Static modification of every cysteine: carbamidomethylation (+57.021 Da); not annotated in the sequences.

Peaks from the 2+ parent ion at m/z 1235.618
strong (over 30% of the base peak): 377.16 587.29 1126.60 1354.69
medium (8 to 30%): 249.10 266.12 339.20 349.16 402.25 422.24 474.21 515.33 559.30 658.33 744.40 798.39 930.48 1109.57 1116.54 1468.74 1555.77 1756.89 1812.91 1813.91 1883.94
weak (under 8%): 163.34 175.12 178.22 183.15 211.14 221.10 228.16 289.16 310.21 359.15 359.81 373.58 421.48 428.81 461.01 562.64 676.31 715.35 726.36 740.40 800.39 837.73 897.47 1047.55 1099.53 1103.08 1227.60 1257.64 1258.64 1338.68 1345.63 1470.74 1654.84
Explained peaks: 377.16 = b(3); 1354.69 = y(11); 1126.60 = y(9); 587.29 = b(5); 249.10 = b(2); 515.33 = y(4); 1555.77 = y(13); 1813.91 = y(16) isotope; 930.48 = y(7); 658.33 = b(6); 1468.74 = y(12); 1812.91 = y(16); 474.21 = b(4); 349.16 = a(3); 798.39 = b(8)-18; 1883.94 = y(17); 1116.54 = b(11); 559.30 = a(5); 266.12 = int(HQ); 339.20 = int(QPL); 744.40 = y(6); 402.25 = y(3); 1109.57 = y(9)-17; 221.10 = a(2); 1654.84 = y(14); 175.12 = y(1); 1258.64 = y(10) isotope; 715.35 = b(7); 289.16 = y(2); 183.15 = int(PL-28); 1257.64 = y(10); 1047.55 = y(19)^2; 211.14 = int(PL); 726.36 = y(12)-17^2; 359.15 = b(3)-18
What it could be:
1. (-17.03)-QHQPLAGTVSNPMPVWNDIINR (99%)
Molecular formula: C109H168N32O32S | Monoisotopic mass: 2469.2223 Da | Species: Flavobacterium johnsoniae | Stretches of unproven order: Q1-H2, P14-V15, N17-D18

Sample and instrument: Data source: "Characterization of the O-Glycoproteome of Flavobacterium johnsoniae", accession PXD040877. Source organism: Flavobacterium johnsoniae UW101. Conditions of this sample: strain: UW101; extract: SDS-PAGE gel bands, trypsin digest. Digestion: trypsin. Mass spectrometer used: Orbitrap Fusion Lumos.